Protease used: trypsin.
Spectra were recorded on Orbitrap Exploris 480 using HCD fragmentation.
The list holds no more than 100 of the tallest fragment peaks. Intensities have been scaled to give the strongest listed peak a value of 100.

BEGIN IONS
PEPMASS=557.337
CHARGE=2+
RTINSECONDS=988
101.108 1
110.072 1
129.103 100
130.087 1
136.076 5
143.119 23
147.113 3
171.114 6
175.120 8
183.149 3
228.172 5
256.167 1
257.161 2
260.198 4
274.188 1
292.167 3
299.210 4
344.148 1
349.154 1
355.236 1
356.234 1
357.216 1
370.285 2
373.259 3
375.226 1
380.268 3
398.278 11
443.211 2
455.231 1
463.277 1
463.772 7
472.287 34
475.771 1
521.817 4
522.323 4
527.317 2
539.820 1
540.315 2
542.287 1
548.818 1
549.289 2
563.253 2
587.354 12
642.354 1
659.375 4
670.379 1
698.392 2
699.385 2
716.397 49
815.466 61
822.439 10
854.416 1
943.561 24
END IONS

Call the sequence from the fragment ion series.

At charge 2+, a precursor m/z of 557.337 gives a neutral mass of 1112.659 Da.

Here is the y series, read from the C-terminus and starting from water plus a proton (19.018):
y1 175.120: +156.102 = R
y2 274.188: +99.068 = V
y3 373.259: +99.071 = V
y5 587.354: +214.095 = a mass that would fit D + V
y6 716.397: +129.043 = E
y7 815.466: +99.069 = V
y8 943.561: +128.095 = K
MH+ exceeds the last y ion by 170.11, corresponding to a mass that would fit A + V, or G + L/I

Reading from the N-terminal end, the b series starts at a proton (1.007):
b2 171.114: +170.107 = a mass that would fit A + V, or G + L/I
b3 299.210: +128.096 = K
b4 398.278: +99.068 = V
b5 527.317: +129.039 = E
b6 642.354: +115.037 = D

The complement of y 373.259 lies 99.06 from b 642.354: V

These steps get as far as [170.107]KVEDVVVR, leaving the gaps open.

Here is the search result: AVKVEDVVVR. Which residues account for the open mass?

AV accounts for the 170.107 gap (calc. 170.106).
The peptide's calculated mass is 1112.655 Da.

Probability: 0.99
Peaks accounted for: 101.108 = imm K, 143.119 = a2, 171.114 = b2, 175.120 = y1, 228.172 = internal VK, 257.161 = y2-NH3, 274.188 = y2, 299.210 = b3, 344.148 = internal VED, 356.234 = y3-NH3, 357.216 = internal KVE, 370.285 = a4, 373.259 = y3, 380.268 = b4-H2O, 398.278 = b4, 463.277 = y8-H2O^2, 463.772 = y8-NH3^2, 472.287 = y8^2, 521.817 = y9^2, 522.323 = y9^2 13C, 527.317 = b5, 548.818 = precursor-NH3^2, 587.354 = y5, 642.354 = b6, 698.392 = y6-H2O, 716.397 = y6, 815.466 = y7, 943.561 = y8
Likely also present: YKYGQVDLK, 2+, precursor 557.31. Ions: 147.113 = y1, 260.198 = y2, 292.167 = b2, 375.226 = y3, 455.231 = b3, 659.375 = y6, 822.439 = y7